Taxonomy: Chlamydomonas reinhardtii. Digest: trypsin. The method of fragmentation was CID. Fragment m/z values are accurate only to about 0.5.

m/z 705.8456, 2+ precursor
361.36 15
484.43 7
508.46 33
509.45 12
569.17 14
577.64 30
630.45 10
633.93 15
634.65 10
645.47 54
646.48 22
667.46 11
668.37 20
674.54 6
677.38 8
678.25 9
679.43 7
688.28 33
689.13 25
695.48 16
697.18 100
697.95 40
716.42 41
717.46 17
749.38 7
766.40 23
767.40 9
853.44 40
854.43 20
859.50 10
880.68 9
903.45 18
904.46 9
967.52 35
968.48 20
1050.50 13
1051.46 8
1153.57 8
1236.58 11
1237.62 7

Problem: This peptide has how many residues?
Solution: 11 residues long.

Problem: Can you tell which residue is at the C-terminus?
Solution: Arginine [R].

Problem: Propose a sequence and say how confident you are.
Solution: GSLWNHAHFWR 99%

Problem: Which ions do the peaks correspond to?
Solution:
p-H2O(2+)	697.18
y4	645.47
y5	716.42
y6	853.44
y7	967.52
y3	508.46
y8(2+)	577.64
b7	766.40
y4+i	646.48
y6+i	854.43
y10-H2O(2+)	668.37
y7+i	968.48
b8	903.45
y5+i	717.46
b6	695.48
y9(2+)	633.93
y2	361.36
b9	1050.50
y3+i	509.45
b10	1236.58
b7+i	767.40
b6-NH3	678.25
b8+i	904.46
y8	1153.57
b6-H2O or y10(2+)	677.38
b9+i	1051.46
b10+i	1237.62
y7(2+)	484.43
b7-NH3	749.38

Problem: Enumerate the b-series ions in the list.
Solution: b6, b7, b8, b9 and b10.

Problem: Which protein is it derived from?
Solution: superoxide dismutase (MSD3, A8J3M8), residues 127 to 137.

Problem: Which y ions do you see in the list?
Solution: y2, y3, y4, y5, y6, y7, y8 and y9.